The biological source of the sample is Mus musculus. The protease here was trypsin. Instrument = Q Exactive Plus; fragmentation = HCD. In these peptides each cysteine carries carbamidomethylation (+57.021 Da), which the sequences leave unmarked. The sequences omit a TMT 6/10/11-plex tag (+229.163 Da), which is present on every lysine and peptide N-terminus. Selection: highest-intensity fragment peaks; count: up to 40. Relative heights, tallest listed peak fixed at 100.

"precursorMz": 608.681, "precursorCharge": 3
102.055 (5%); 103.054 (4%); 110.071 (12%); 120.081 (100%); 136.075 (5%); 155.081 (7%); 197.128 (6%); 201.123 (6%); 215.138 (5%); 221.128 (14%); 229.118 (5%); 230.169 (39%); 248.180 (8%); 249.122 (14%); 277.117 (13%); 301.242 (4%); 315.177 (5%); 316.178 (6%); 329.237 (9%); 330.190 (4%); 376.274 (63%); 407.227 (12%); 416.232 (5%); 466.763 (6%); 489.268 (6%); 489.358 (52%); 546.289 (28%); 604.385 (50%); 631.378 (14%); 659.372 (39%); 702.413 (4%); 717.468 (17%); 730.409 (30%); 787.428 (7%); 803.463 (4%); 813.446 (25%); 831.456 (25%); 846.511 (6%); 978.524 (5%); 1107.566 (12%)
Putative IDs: {"VCGLATFEIDLK": "near certain"}
PTMs: only the fixed ones
Elemental formula: C77[13C]8H140N16[15N]2O23S
Calculated monoisotopic mass: 1823.0269 Da
Matched intensity: 86%
Backbone bonds with an ion: 11 of 11
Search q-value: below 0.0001
From protein: Density-regulated protein (Denr, Q9CQJ6)
Protein positions: 131-142
Protein's organism: Mus musculus
Stretches of unproven order: none
Fragment matches: immonium F 120.081, y1 376.274, y2 489.358, y3 604.385, tag ion 230.169, b4 659.372, b5 730.409, b3 546.289, b6 831.456, b6-H2O 813.446, y4 717.468, internal-TF 249.122, a4 631.378, internal-TF-CO 221.128, internal-FE 277.117, b8 1107.566, b1 329.237, internal-ID-CO 201.123, b2 489.268, y5 846.511, internal-ID 229.118, b7 978.524, immonium E 102.055, a5 702.413, a6 803.463, a1 301.242